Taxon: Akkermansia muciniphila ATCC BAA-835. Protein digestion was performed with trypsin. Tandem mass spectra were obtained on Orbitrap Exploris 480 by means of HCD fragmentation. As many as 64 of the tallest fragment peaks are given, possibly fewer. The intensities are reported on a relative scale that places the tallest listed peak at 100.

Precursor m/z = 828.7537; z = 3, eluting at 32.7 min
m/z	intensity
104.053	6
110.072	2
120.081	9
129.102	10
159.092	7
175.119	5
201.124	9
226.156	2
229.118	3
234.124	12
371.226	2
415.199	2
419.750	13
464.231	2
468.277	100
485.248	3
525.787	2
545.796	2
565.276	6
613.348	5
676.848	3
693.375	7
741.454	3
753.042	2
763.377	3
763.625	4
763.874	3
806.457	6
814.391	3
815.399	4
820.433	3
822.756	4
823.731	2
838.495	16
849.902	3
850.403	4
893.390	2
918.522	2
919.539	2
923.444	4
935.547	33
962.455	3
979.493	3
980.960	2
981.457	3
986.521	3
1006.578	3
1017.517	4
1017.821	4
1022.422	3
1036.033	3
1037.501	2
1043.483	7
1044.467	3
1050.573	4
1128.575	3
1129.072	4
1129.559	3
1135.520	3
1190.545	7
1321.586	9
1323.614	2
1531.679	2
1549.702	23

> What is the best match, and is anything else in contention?
EVWIERDDFMLDPPKKYFR (0.99)

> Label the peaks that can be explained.
104.053,imm M
120.081,imm F
159.092,imm W
175.119,y1
201.124,a2
226.156,internal PK
229.118,b2
371.226,y5(2+)
415.199,b3
419.750,y6(2+)
468.277,y7(2+)
485.248,y3
525.787,y8(2+)
613.348,y4
822.756,precursor-H2O(3+)
838.495,y6
918.522,y7-NH3
935.547,y7
1043.483,b8
1050.573,y8
1128.575,y17(2+)
1129.072,y17(2+) iso1
1190.545,b9
1321.586,b10
1531.679,b12-H2O
1549.702,b12

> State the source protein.
Glutamine--tRNA ligase (glnS, B2UNE7), residues 387 to 405.

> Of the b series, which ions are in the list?
b2, b3, b8, b9, b10 and b12.

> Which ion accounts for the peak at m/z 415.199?
m/z 415.199 is b3: the first 3 residues (EVW), charge 1+.

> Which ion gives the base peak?
m/z: 468.277 | Ion: y7(2+) | Description: the last 7 residues (PPKKYFR), charge 2+